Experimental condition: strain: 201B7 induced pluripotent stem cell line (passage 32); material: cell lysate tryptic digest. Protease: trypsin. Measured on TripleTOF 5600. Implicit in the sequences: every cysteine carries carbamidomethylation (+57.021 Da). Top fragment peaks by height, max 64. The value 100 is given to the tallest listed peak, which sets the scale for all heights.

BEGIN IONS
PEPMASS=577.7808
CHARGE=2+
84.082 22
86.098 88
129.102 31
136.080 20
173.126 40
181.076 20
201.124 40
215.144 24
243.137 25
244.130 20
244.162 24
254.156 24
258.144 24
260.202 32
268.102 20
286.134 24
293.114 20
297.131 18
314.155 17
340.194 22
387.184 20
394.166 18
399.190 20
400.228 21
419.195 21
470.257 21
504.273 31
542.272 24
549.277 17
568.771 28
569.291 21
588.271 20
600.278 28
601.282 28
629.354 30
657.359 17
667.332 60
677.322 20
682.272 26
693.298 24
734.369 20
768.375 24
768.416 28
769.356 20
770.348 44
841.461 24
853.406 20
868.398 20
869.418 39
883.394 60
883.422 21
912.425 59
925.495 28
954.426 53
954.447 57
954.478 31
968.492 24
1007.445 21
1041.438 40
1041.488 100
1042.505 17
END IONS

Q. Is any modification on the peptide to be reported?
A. The answer is no.

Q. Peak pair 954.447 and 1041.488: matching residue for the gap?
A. Delta = 87.041; match: serine (S) (residue mass 87.032).

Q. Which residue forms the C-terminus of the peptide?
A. K, that is, lysine.

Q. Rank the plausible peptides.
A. LSADTYEDLK, almost certain, 99%

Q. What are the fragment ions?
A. 84.082 = imm. K-NH3; 86.098 = imm. L/I; 129.102 = y1-H2O; 173.126 = a2; 201.124 = b2; 244.162 = a3; 260.202 = y2; 387.184 = b4; 504.273 = y4; 568.771 = prec-H2O++; 667.332 = y5; 768.375 = y6; 883.394 = y7; 954.447 = y8; 1041.488 = y9

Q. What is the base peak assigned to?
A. The peak at m/z 1041.488 is y9: the last 9 residues (SADTYEDLK), charge 1+.